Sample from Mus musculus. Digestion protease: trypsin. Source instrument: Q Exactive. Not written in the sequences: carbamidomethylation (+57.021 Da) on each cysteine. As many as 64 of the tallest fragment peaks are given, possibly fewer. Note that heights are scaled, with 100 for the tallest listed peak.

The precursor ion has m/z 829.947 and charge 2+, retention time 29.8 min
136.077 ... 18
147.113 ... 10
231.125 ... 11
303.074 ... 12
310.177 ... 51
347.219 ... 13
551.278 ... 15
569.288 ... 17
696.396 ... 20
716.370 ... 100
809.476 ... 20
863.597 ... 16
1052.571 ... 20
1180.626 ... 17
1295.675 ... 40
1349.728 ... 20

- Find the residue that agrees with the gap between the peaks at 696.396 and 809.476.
  Spacing 113.080 -> leucine or isoleucine (L/I), residue mass 113.084.

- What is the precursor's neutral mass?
  A neutral mass of 1657.879 Da follows from (m/z − 1.00728) × 2.

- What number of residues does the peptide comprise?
  A total of 14 residues.

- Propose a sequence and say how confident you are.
  VKHNQENISSVLYK (confidence 99%)

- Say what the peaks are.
  y(1) (147.113), y(2) (310.177), y(6) (696.396), y(7) (809.476), y(9) (1052.571), y(10) (1180.626), y(12)^2 (716.370), b(10)^2 (569.288), b(12) (1349.728), b(3)-18 (347.219), imm. Y (136.077)